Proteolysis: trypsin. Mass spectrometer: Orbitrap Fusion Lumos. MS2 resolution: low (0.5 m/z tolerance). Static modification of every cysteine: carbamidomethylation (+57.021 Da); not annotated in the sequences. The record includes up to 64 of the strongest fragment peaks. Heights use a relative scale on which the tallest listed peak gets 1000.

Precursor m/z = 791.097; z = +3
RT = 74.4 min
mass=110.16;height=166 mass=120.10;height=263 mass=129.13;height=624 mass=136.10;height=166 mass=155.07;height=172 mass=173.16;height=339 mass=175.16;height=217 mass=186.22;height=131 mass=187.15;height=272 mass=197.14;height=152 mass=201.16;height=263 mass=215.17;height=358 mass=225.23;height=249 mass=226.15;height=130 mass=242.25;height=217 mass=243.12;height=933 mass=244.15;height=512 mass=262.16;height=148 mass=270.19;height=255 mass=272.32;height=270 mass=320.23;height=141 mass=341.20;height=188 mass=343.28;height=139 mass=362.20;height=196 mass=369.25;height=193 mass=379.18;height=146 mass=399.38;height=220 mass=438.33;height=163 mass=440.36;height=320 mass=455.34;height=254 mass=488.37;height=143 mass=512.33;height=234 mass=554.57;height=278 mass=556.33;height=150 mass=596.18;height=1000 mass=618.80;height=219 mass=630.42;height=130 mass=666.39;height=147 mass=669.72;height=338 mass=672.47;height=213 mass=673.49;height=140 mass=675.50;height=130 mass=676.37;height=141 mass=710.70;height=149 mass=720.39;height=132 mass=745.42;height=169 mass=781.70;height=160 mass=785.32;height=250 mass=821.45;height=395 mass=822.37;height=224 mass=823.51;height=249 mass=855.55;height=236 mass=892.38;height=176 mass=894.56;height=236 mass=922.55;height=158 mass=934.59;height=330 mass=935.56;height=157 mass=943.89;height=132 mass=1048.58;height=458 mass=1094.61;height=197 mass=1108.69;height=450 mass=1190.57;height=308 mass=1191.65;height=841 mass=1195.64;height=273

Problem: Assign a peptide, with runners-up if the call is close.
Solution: {"QIHDWNDLIKPGVSVITPNPK": "high, 99%"}

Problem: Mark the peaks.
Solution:
immonium H 110.16
y1-H2O 129.13
b2-NH3 225.23
b2 242.25
b3-NH3 362.20
b3 379.18
y4-NH3 438.33
y4 455.34
y5 556.33
y12^2 618.80
y6 669.72
y13^2 675.50
precursor-H2O^3 785.32
y8 855.55
b7-NH3 892.38
y11 1108.69

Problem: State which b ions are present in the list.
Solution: b2 and b3.

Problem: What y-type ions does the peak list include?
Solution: y4, y5, y6, y8, y11, y12 and y13.

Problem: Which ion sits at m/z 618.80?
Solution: mz=618.80; ion=y12^2; description=the last 12 residues (KPGVSVITPNPK), charge 2+